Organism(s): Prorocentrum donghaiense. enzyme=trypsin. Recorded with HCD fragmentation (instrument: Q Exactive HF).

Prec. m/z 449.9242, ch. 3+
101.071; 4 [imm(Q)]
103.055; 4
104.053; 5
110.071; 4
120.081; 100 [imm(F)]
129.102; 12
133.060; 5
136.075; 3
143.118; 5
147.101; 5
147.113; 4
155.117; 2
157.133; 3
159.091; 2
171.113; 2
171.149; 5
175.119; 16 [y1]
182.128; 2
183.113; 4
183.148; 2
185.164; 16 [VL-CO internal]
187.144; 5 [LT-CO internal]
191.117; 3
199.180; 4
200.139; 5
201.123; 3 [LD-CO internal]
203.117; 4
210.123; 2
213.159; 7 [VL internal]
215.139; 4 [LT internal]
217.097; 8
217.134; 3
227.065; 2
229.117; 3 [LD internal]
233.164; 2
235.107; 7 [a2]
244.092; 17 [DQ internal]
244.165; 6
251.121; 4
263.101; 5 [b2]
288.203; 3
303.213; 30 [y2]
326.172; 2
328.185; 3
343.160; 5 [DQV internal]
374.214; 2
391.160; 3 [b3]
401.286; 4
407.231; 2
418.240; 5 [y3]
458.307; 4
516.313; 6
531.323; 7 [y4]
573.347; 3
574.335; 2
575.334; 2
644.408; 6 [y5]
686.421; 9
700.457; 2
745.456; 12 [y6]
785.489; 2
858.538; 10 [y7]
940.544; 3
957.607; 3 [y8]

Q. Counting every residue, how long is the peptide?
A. 11 residues in total.

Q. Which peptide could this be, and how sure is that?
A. FDQVLTLLDKR
Estimated confidence: 99%
Other contenders: none found